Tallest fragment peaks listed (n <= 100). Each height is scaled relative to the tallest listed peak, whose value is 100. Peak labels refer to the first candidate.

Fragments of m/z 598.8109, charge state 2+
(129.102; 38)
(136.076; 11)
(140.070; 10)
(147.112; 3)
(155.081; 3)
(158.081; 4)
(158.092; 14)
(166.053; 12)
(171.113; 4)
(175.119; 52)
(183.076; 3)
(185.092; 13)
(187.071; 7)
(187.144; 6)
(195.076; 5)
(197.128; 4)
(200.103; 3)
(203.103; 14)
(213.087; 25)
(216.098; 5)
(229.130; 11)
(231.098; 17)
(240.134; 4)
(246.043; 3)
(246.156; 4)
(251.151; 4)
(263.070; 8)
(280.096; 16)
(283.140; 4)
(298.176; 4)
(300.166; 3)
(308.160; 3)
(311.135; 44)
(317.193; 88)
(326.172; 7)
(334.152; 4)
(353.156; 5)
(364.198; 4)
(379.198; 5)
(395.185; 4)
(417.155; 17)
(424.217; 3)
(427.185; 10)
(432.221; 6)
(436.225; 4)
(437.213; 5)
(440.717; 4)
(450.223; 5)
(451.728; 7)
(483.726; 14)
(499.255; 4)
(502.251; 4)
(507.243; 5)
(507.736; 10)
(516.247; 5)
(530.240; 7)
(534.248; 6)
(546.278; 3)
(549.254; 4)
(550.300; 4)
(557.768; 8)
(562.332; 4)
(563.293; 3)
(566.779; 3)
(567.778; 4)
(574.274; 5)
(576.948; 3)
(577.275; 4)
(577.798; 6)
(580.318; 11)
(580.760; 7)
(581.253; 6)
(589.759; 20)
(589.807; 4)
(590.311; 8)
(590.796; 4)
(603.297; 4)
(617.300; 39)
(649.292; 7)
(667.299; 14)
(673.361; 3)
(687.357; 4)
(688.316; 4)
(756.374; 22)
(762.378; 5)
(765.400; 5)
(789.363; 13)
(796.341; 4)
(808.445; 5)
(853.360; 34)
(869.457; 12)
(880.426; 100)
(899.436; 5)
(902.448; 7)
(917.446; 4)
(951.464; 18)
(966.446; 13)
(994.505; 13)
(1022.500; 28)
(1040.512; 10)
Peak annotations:
  175.12 y1 +R
  246.16 y2 +A
  317.19 y3 +A
  432.22 y4 +D
  617.30 y6 +GQ
  183.08 b2 +(pyro)-QA
  311.14 b3 +Q
  424.22 b4 +L
  580.32 b5 +R
  765.40 b7 +GQ
  880.43 b8 +D
  440.72 b8++
  951.46 b9 +A
  1022.50 b10 +A
  158.09 y1-NH3
  229.13 y2-NH3
  300.17 y3-NH3
  756.37 y7-NH3
  869.46 y8-NH3
  563.29 b5-NH3
  155.08 a2
  283.14 a3
  994.51 a10
  589.81 p-H2O++
  187.07 int. DA
  200.10 int. AQ
Best hit: (pyro)-QAQLRGQDAAR (99%)
Elemental formula: C48H81N19O17
Calculated mass: 1195.6058 Da
Precursor error: +1.2 ppm
Matched intensity: 47%
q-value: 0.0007
From protein: Protein NCBP2AS2 (NCBP2AS2, Q69YL0)
Organism: Homo sapiens

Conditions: In terms of species, the sample is from Homo sapiens. Sample details: strain: LP-1; material: cell line MHC class I immunopeptides; extract: 35% acetonitrile C18 elution. Was there a digestion step? No, the peptides were measured without protease treatment. Measured on Q Exactive (HCD).